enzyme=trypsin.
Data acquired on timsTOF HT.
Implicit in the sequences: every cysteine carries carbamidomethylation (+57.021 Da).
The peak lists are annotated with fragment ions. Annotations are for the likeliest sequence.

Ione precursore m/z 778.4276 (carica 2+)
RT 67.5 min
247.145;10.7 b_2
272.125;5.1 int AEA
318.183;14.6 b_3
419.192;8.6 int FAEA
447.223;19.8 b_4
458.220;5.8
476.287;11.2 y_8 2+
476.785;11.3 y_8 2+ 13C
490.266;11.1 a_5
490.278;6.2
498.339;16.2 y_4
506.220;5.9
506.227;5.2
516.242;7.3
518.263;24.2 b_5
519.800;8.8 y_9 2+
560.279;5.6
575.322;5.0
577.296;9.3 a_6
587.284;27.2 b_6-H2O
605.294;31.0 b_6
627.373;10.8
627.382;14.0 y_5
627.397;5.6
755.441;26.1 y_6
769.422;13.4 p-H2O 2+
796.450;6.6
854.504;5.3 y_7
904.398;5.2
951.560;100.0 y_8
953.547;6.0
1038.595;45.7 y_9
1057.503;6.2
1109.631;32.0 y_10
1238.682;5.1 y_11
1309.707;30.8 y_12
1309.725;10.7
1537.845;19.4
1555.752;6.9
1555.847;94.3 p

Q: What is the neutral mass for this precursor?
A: 1554.841 Da, where the mass equals 2 times (m/z − 1.00728).

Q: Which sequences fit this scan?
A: VFAEASPVQEPLLR
Chance of being right: 0.99

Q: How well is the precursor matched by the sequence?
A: We calculate m/z 778.4276, so the error is 0.0 ppm.